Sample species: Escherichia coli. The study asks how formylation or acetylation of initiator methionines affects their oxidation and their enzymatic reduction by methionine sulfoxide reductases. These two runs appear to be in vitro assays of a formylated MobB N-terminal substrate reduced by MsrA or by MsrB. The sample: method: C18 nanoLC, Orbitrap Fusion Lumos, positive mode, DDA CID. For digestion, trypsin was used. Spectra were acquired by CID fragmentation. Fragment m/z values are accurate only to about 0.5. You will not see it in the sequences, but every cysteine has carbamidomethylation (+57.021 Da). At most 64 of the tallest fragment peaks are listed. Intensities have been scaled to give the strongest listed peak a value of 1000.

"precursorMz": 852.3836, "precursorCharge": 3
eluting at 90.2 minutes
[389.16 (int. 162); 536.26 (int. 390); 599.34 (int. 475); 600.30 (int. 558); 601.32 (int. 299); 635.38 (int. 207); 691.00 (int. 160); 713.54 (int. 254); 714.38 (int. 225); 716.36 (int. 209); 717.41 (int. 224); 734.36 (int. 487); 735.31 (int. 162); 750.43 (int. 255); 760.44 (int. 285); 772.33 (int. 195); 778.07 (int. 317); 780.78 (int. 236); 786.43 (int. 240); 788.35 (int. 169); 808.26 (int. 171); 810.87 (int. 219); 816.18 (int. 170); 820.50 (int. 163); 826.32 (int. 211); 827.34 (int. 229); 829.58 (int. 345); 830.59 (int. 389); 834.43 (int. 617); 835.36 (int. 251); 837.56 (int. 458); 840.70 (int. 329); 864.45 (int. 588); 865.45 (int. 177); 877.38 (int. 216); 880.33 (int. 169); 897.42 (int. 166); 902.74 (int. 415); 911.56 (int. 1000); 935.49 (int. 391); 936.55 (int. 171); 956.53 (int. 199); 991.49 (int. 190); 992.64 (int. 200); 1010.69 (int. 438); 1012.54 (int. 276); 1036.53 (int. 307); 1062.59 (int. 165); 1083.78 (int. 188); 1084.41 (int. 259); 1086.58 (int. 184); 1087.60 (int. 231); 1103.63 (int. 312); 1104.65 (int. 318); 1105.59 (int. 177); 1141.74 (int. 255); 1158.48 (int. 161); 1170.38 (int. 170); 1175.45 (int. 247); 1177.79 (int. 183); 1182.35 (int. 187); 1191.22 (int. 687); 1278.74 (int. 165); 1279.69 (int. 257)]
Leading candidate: SFASNNIYDYTNETANDVFDVR (99%)
Modified residues: none
Theoretical neutral mass: 2554.1248 Da
Precursor mass error: +1.6 ppm
Explained intensity: 46%
Bonds covered: 14 of 21
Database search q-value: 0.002
Source protein: Maltoporin (lamB, Q8X5W7)
Residues: 179-200
Precursor neutral mass: 2554.129 Da
Termini: one end was not made by the enzyme
Order taken from the database: S1-I7, N12-E13
Peak annotations:
911.56  y15++
1191.22  b21++
864.45  y7
734.36  b7
837.56  b15-H2O++
1010.69  b18++
935.49  y8
536.26  y4
1036.53  y9
760.44  b13++
1012.54  b9
1279.69  y11
1141.74  b20++
750.43  y6
1175.45  b10
810.87  b14++
716.36  b7-H2O
635.38  y5
772.33  y13++
865.45  y7 iso1
936.55  y8 iso1
897.42  b8
389.16  y3
735.31  b7 iso1
1158.48  b10-NH3
691.00  y12++